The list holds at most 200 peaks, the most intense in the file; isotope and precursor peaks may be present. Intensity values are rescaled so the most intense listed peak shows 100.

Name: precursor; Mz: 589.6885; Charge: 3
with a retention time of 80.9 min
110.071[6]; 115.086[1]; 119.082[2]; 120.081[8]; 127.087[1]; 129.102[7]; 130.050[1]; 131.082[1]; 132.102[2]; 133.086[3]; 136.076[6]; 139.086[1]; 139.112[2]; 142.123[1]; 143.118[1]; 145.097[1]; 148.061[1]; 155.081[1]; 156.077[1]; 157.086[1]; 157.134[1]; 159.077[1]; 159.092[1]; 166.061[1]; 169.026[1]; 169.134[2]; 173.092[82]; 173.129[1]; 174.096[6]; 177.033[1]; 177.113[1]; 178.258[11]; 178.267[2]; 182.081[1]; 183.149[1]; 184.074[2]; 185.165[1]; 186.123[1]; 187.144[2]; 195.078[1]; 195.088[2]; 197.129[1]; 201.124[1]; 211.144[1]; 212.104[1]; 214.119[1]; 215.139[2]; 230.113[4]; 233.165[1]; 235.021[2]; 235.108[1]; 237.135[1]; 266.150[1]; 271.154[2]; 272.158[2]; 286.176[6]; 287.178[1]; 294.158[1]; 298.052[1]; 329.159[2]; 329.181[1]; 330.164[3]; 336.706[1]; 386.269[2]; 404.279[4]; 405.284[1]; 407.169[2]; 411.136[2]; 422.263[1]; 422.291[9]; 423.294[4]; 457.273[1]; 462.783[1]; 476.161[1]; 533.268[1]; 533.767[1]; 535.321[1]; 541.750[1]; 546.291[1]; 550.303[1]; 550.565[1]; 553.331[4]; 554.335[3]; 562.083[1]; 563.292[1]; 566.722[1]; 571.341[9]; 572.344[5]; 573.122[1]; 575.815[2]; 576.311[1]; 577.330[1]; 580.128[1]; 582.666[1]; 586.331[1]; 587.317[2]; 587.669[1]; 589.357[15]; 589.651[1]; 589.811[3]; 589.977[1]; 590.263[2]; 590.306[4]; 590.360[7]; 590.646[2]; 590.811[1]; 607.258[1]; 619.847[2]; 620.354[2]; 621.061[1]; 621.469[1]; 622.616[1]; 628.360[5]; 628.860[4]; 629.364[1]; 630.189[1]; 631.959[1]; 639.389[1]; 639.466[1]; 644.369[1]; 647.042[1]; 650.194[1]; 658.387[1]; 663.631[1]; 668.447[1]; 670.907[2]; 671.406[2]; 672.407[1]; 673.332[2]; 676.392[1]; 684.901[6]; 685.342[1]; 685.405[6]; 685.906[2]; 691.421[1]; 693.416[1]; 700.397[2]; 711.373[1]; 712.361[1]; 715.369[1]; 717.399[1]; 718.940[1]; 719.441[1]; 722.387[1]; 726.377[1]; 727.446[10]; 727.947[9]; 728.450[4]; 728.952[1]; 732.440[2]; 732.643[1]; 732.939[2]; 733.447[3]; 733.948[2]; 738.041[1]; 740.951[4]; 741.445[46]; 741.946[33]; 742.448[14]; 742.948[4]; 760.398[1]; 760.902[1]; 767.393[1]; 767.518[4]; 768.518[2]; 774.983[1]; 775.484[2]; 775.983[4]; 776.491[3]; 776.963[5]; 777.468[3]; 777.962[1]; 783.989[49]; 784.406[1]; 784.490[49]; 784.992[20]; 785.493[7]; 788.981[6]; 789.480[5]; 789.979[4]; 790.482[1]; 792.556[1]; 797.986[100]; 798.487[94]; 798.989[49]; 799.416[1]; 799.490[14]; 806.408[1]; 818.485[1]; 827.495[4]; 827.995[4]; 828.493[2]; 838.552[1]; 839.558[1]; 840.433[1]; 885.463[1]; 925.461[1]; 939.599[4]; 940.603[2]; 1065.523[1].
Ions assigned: 797.99: b14++ | 798.49: b14++ iso1 | 173.09: y2 | 798.99: b14++ iso2 | 741.45: b13++ | 741.95: b13++ iso1 | 742.45: b13++ iso2 | 799.49: b14++ iso3 | 685.41: b12++ iso1 | 684.90: b12++ | 286.18: y3 | 174.10: y2 iso1 | 788.98: b14-H2O++ | 789.48: b14-H2O++ iso1 | 628.36: b11++ | 776.96: y14++ | 939.60: y9 | 628.86: b11++ iso1 | 767.52: y7 | 789.98: b14-H2O++ iso2 | 230.11: int QT | 742.95: b13++ iso3 | 733.45: y13++ | 777.47: y14++ iso1 | 685.91: b12++ iso2 | 700.40: b6 | 768.52: y7 iso1 | 619.85: b11-NH3++ | 215.14: b2 | 733.95: y13++ iso1 | 732.94: b13-H2O++ iso1 | 620.35: b11-NH3++ iso1 | 187.14: a2 | 940.60: y9 iso1 | 732.44: b13-H2O++ | 587.32: b5 | 197.13: b2-H2O | 211.14: int LP | 838.55: y8 | 676.39: b12-NH3++ | 839.56: y8 iso1 | 183.15: int LP-CO | 155.08: y2-H2O | 790.48: b14-H2O++ iso3 | 212.10: int QT-H2O | 629.36: b11++ iso2 | 294.16: b5++ | 818.49: y15-H2O++ | 287.18: y3 iso1 | 672.41: a6 | 668.45: y6
Best candidate: ITSREIQTAVRLLLPG
Assignment confidence: very strong
Modifications: none | Explained intensity: 58% | Bonds covered: 12 of 15 | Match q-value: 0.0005 | Measured neutral mass: 1766.044 Da | Residues the ladder does not order: I1-T2, R4-E5, P15-G16

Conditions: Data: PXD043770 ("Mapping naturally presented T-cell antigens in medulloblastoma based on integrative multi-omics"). The sample analysed here came from Homo sapiens. The sample: material: brain tumor tissue; clinical group: medulloblastoma; extract: HLA class II immunoprecipitation (Tü39 and L243). The peptides under study were measured in the absence of a protease digestion step. Tandem mass spectra were obtained on Orbitrap Fusion Lumos by means of HCD fragmentation.